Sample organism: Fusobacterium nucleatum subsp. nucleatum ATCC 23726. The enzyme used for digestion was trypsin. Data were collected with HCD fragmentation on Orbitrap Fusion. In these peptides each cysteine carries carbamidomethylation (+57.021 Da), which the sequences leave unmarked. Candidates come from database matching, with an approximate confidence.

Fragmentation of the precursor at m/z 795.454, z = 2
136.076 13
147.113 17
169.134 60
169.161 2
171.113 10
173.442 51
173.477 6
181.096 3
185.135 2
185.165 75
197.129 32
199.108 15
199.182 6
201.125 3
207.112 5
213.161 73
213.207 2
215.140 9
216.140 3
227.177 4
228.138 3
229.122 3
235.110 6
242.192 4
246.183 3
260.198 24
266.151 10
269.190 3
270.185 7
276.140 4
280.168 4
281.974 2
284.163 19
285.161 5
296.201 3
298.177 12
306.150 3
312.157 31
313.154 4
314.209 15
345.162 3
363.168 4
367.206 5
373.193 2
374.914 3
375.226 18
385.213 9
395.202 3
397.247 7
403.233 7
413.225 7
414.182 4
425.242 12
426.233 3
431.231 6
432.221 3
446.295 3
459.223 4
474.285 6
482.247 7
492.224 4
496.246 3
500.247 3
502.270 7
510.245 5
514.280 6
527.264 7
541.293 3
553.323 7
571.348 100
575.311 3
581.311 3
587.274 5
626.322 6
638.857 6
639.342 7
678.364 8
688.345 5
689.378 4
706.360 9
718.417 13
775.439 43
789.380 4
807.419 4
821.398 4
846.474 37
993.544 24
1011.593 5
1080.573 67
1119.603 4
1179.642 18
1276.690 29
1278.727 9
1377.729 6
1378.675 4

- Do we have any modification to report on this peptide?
  No modification to report.

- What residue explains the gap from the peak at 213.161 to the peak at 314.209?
  The gap amounts to 101.048; the matching residue is threonine (T) at residue mass 101.048.

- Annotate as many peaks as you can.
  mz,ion
147.113,y1
169.134,PV-CO internal
171.113,TP-CO internal
181.096,TP-H2O internal
185.165,a2
197.129,PV internal
199.108,TP internal
207.112,SF-CO internal
213.161,b2
215.140,IT internal
235.110,SF internal
260.198,y2
266.151,PVS-H2O internal
280.168,TPV-H2O internal
284.163,PVS internal
296.201,b3-H2O
298.177,TPV internal
312.157,PVD internal
314.209,b3
363.168,SFAG internal
375.226,y3
385.213,TPVS internal
425.242,PVDL internal
431.231,PVSF internal
459.223,FPVD internal
502.270,PVSFA internal
571.348,y5
638.857,y12 2+
689.378,y13 2+
718.417,y6
775.439,y7
846.474,y8
993.544,y9
1080.573,y10
1179.642,y11
1276.690,y12

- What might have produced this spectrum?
  VITPVSFAGFPVDLK, confident

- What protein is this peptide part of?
  UDP-4-keto-6-deoxy-N-acetylglucosamine 4-aminotransferase (pseC, D5RFF7), residues 123 to 137.